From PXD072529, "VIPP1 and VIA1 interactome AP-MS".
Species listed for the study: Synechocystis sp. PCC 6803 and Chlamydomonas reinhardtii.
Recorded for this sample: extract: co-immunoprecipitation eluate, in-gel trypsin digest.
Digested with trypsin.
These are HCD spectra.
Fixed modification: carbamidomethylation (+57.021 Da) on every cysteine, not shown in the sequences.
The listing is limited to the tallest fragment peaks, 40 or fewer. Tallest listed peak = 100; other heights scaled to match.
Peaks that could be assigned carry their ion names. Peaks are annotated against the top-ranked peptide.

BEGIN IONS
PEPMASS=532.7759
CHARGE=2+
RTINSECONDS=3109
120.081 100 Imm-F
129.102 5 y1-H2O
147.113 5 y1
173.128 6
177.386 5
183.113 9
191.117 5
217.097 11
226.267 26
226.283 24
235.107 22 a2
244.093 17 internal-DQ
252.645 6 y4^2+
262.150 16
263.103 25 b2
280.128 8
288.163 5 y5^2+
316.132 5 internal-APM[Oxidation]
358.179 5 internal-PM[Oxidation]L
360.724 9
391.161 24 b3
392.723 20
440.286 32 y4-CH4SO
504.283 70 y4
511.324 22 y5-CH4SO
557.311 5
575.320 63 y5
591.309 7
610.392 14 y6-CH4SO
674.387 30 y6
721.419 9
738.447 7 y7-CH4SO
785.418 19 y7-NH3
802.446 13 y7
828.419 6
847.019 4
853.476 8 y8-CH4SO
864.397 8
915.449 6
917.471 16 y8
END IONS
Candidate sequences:
- FDQVAPM[Oxidation]LK	0.99
Explained intensity: 73% | Cleavages seen: 6 of 8 | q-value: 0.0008 | Protein: Eukaryotic translation initiation factor 3 subunit K (CHLRE_12g515650v5, A8JHW7) | Protein positions: 205-213 | Protein's organism: Chlamydomonas reinhardtii | Order not fixed by the main ion series: P6-L8